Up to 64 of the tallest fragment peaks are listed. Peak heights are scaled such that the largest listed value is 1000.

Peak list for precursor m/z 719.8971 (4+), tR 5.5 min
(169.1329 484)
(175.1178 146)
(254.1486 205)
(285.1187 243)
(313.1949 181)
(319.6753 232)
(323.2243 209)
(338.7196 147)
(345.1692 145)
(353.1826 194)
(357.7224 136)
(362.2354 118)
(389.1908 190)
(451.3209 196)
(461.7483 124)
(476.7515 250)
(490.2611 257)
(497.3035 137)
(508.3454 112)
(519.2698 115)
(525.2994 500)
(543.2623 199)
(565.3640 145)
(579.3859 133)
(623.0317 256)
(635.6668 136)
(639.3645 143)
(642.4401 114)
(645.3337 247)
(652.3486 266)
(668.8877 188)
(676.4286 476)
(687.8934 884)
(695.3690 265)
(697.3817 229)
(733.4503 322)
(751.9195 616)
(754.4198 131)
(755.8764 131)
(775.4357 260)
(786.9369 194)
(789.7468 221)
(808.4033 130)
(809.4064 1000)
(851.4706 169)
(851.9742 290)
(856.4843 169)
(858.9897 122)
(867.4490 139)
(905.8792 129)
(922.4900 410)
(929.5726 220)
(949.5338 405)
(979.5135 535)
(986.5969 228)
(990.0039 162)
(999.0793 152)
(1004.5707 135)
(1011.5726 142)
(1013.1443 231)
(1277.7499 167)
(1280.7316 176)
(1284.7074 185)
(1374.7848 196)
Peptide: (tmtpro)-GYP(ox)GNIGPVGAAGAPGPHGPVGPAGK(tmtpro)
Reliability: 0.75
Precursor neutral mass: 2875.559 Da
Fragment assignments: 254.15 = internal GPV | 285.12 = internal P(ox)GN | 338.72 = y4(2+) | 362.24 = b1 | 389.19 = internal PGPH | 451.32 = y1 | 497.30 = a2 | 508.35 = y2 | 525.30 = b2 | 579.39 = y3 | 639.36 = y11(2+) | 676.43 = y4 | 687.89 = y12(2+) | 695.37 = b4 | 733.45 = y5 | 751.92 = y14(2+) | 809.41 = b5 | 851.47 = y17(2+) | 851.97 = y17(2+) iso1 | 922.49 = b6 | 929.57 = y7 | 949.53 = y19(2+) | 979.51 = b7 | 986.60 = y8 | 1277.75 = y11 | 1374.78 = y12

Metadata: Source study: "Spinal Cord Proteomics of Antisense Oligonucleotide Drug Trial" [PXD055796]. The specimen is from Homo sapiens. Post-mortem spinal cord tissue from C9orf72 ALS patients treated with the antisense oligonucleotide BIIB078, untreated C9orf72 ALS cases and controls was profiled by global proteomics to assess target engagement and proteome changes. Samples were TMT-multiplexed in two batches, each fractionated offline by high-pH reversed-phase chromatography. Digestion enzyme: trypsin. Measured on Orbitrap Astral (HCD).